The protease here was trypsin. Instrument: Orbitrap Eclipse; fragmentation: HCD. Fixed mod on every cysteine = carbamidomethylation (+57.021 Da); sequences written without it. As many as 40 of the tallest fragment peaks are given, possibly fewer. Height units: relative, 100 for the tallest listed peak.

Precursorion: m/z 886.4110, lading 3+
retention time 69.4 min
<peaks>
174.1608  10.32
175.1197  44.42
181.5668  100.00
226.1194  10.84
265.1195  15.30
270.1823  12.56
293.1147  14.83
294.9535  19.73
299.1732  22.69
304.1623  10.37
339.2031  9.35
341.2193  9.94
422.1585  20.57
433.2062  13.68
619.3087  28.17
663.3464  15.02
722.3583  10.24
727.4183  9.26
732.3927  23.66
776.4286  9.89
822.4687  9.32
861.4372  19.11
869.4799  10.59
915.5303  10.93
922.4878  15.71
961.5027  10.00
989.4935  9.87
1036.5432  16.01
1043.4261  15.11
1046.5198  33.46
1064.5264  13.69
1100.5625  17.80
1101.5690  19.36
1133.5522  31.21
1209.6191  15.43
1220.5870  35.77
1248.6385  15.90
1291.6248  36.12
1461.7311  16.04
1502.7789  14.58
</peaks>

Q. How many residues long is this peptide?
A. Number of residues: 23.

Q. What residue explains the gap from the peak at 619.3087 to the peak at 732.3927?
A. The two peaks differ by 113.0840; this matches leucine or isoleucine (L/I), residue mass 113.0841.

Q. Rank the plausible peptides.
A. {"YEEMVENMK[Acetyl]AVASSGQELSVEER": "firm"}

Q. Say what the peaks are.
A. y1 at 175.1197; y2 at 304.1623; y3 at 433.2062; y5 at 619.3087; y6 at 732.3927; y7 at 861.4372; y8 at 989.4935; y9 at 1046.5198; y10 at 1133.5522; y11 at 1220.5870; y12 at 1291.6248; y14 at 1461.7311; b2 at 293.1147; b3 at 422.1585; y14-H2O(2+) at 722.3583; a2 at 265.1195; internal K[Acetyl]AV at 341.2193

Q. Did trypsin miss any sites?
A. Missed sites: 0.

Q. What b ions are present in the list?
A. b2 and b3.

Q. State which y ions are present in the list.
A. y1, y2, y3, y5, y6, y7, y8, y9, y10, y11, y12 and y14.